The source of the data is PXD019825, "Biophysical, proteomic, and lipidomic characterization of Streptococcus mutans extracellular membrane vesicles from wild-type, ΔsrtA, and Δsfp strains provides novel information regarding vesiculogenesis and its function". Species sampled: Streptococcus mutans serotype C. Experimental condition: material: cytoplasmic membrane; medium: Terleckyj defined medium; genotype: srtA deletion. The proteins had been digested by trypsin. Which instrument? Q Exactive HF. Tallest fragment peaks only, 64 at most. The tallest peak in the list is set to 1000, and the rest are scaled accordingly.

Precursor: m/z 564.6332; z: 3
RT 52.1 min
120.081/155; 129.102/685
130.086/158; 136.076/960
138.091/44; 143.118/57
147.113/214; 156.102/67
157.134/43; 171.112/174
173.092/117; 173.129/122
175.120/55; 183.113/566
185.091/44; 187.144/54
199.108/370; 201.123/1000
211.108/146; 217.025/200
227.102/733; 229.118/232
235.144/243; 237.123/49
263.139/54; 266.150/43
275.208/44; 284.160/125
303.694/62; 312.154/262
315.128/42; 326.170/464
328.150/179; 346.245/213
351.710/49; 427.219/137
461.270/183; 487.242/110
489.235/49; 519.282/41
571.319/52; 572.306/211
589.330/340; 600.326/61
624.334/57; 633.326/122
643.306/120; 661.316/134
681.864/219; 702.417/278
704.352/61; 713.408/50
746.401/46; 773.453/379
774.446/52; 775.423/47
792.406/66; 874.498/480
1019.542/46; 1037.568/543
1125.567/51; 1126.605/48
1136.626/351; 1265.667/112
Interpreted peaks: y_1 = 147.113; y_2 = 275.208; y_3 = 346.245; y_4 = 461.270; y_5 = 589.330; y_6 = 702.417; y_6^2+ = 351.710; y_7 = 773.453; y_8 = 874.498; y_9 = 1037.568; y_9^2+ = 519.282; y_10 = 1136.626; y_11 = 1265.667; y_12^2+ = 681.864; b_2 = 229.118; b_4 = 427.219; y_1-H2O = 129.102; y_1-NH3 = 130.086; y_5-H2O = 571.319; y_5-NH3 = 572.306; y_9-H2O = 1019.542; y_11-H2O^2+ = 624.334; b_2-H2O = 211.108; b_3-H2O = 312.154; a_2 = 201.123; internal-TP-CO = 171.112; internal-TA = 173.092; internal-TP = 199.108; internal-PE = 227.102; internal-VY-CO = 235.144; internal-VY = 263.139; internal-QDA = 315.128; internal-PEV = 326.170; internal-TPE = 328.150; internal-PEVY = 489.235; internal-PEVYTA = 661.316; imm Y = 136.076
Call: EVTPEVYTAIQDAKK
Probability: 0.99
Share of listed intensity explained: 80%; Backbone bonds with an ion: 13 of 14; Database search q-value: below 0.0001; Protein: Sugar-phosphatase (yidA, A0AAX1K5X3); Position in protein: 20-34; Protein's organism: Streptococcus mutans; Observed mass: 1690.878 Da; Residues the ladder does not order: E1-V2